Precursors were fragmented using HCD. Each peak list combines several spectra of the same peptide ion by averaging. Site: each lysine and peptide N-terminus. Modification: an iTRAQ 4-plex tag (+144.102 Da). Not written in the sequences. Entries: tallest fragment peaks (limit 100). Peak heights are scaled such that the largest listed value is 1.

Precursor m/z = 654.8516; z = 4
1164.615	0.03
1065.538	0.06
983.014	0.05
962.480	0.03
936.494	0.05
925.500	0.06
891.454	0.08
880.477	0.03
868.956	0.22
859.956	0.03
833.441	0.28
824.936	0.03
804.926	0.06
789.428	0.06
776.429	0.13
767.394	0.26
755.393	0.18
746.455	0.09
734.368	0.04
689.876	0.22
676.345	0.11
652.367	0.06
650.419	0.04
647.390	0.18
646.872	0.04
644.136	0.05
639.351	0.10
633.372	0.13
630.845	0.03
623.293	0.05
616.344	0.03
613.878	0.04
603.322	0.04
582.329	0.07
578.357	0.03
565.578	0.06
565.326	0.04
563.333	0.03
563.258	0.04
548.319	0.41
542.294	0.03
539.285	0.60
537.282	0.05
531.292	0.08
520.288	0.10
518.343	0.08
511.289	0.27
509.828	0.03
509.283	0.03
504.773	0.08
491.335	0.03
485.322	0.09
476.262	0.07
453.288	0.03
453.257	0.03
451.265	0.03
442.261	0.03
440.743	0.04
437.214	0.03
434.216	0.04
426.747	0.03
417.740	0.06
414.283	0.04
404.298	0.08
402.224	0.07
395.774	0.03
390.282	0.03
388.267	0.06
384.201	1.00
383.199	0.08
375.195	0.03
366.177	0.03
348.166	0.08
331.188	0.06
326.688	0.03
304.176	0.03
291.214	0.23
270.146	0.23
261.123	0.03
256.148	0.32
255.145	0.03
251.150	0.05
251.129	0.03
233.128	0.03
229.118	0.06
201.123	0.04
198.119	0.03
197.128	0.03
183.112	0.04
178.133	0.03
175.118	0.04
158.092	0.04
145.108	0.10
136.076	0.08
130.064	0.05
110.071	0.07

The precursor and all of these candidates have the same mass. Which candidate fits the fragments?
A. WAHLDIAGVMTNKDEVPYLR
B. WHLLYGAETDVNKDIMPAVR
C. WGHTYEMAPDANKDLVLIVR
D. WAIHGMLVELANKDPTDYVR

WAHLDIAGVMTNKDEVPYLR, labeled A. Number of matched b and y ions: 27 for A, 4 for B, 3 for C and 6 for D.

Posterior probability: 99%
What each peak is: 175.12 [y1]; 451.27 [y3]; 548.32 [y4]; 647.39 [y5]; 776.43 [y6]; 891.45 [y7]; 582.33 [y8²⁺]; 639.35 [y9²⁺]; 689.88 [y10²⁺]; 755.39 [y11²⁺]; 804.93 [y12²⁺]; 833.44 [y13²⁺]; 868.96 [y14²⁺]; 925.50 [y15²⁺]; 983.01 [y16²⁺]; 520.29 [y17⁴⁺]; 331.19 [b1]; 402.22 [b2]; 539.29 [b3]; 270.15 [b3²⁺]; 652.37 [b4]; 326.69 [b4²⁺]; 767.39 [b5]; 384.20 [b5²⁺]; 880.48 [b6]; 440.74 [b6²⁺]; 476.26 [b7²⁺]; 504.77 [b8²⁺]; 158.09 [y1-NH3]; 531.29 [y4-NH3]; 859.96 [y14-H2O²⁺]; 375.20 [b5-H2O²⁺]; 511.29 [a3]; 197.13 [internal-VP]; 201.12 [internal-LD-CO]; 229.12 [internal-LD]; 233.13 [internal-PY-CO]; 251.15 [internal-HL]; 261.12 [internal-PY]; 366.18 [internal-HLD]; 437.21 [internal-AHLD]; 603.32 [internal-TNKD]; 616.34 [internal-KDEV]; 110.07 [imm H]; 136.08 [imm Y]; 145.11 [tag ion]